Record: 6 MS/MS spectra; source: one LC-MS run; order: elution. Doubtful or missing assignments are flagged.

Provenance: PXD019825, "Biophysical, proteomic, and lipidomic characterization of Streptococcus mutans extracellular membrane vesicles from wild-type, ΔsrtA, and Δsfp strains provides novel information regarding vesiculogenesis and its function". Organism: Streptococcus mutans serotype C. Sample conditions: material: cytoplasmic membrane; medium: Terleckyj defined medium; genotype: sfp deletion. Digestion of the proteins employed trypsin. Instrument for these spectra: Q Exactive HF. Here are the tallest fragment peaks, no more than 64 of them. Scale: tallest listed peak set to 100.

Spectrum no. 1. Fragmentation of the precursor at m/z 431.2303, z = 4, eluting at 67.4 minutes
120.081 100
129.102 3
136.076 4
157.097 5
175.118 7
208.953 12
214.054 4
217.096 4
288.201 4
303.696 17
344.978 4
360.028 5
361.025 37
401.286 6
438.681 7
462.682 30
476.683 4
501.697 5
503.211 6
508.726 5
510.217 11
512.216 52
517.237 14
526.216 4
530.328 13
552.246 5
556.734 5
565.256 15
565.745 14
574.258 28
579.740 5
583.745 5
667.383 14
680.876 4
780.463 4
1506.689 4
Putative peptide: TM(+15.99)LDLTNHIHELLR - 90%
Precursor error: -0.5 ppm | Matched intensity: 11% | Species: Streptococcus mutans
Assignments: y1+ (175.118) | y2+ (288.201) | y3+ (401.286) | y4+ (530.328) | y5+ (667.383) | y11++ (680.876) | y6+ (780.463)

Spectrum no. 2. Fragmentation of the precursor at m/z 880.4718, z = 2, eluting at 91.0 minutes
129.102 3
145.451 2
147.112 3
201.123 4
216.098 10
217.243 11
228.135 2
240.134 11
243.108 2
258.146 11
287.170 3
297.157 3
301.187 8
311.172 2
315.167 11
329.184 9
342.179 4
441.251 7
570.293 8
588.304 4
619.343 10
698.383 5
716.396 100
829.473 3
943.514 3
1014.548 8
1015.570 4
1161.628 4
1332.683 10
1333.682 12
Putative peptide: ISGAVGNFANIPPFVEK - 99%
Precursor error: -0.8 ppm | Matched intensity: 89% | Species: Streptococcus mutans
Assignments: y1-H2O+ (129.102) | y1+ (147.112) | b2+ (201.123) | int. SGA (216.098) | int. NI (228.135) | b3-H2O+ (240.134) | b3+ (258.146) | a4+ (301.187) | b4-H2O+ (311.172) | int. SGAV (315.167) | b4+ (329.184) | int. PPF (342.179) | int. PPFV (441.251) | int. PPFVE (570.293) | y5+ (619.343) | y6-H2O+ (698.383) | y6+ (716.396) | y7+ (829.473) | y8+ (943.514) | y9+ (1014.548) | y10+ (1161.628) | y12+ (1332.683) | y12+ 13C (1333.682)

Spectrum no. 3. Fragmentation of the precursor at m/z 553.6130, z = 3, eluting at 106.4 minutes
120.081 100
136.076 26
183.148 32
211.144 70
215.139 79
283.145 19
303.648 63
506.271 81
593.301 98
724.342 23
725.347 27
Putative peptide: ELPIYFTAMSPSFR - 60%; anything else - 40%
Assignments: Imm-F (120.081) | Imm-Y (136.076) | int. LP-CO (183.148) | int. LP (211.144) | a2+ (215.139) | y4+ (506.271) | y5+ (593.301) | y6+ (724.342)

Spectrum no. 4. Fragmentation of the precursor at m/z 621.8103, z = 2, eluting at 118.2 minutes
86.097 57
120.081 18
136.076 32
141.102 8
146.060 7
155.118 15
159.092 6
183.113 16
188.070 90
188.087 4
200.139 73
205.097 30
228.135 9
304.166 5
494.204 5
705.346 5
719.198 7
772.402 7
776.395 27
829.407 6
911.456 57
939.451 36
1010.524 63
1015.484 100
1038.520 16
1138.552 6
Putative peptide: LEDAIYIM(+15.99)MK - 35%; LEDAIYIMM(+15.99)K - 25%; anything else - 40%
Assignments (first sequence): Imm-L/I (86.097) | Imm-Y (136.076) | b6+ (705.346)

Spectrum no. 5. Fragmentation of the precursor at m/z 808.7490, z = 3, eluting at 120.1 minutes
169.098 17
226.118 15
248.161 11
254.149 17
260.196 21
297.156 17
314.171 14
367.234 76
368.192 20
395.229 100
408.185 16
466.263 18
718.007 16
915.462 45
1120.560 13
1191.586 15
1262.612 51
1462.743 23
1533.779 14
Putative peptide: (-17.03)-QGIIAEPAGAASIAALEEMKDDIK - 90%
Precursor error: -0.1 ppm | Matched intensity: 92% | Species: Streptococcus mutans
Assignments: int. PA (169.098) | int. PAG (226.118) | a3+ (254.149) | y2+ (260.196) | int. PAGA (297.156) | int. IAE (314.171) | a4+ (367.234) | int. PAGAA (368.192) | b4+ (395.229) | b5+ (466.263) | y18++ (915.462) | y9+ (1120.560) | y10+ (1191.586) | y11+ (1262.612) | y13+ (1462.743) | y14+ (1533.779)

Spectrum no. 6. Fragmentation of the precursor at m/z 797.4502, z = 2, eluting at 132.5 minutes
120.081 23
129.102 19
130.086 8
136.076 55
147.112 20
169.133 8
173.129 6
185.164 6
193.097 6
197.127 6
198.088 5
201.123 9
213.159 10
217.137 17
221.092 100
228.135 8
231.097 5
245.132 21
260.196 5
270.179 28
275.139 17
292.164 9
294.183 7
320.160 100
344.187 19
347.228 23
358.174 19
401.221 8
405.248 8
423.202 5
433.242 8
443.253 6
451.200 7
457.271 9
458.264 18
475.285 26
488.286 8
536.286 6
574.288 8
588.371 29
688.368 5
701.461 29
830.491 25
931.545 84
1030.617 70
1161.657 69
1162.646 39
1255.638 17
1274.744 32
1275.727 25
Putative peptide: YGVLMVTELLQSLK - 99%
Precursor error: +0.7 ppm | Matched intensity: 79% | Species: Streptococcus mutans
Assignments: y1-H2O+ (129.102) | y1-NH3+ (130.086) | Imm-Y (136.076) | y1+ (147.112) | int. VT-CO (173.129) | int. VL-CO (185.164) | a2+ (193.097) | int. VT (201.123) | int. VL (213.159) | int. LM-CO (217.137) | b2+ (221.092) | int. TE (231.097) | int. LM (245.132) | y2+ (260.196) | int. GVL (270.179) | a3+ (292.164) | b3+ (320.160) | y3+ (347.228) | int. GVLM (401.221) | a4+ (405.248) | b4+ (433.242) | int. VTEL (443.253) | y4-H2O+ (457.271) | y4-NH3+ (458.264) | y4+ (475.285) | y5+ (588.371) | y6+ (701.461) | y7+ (830.491) | y8+ (931.545) | y9+ (1030.617) | y10+ (1161.657) | y11+ (1274.744)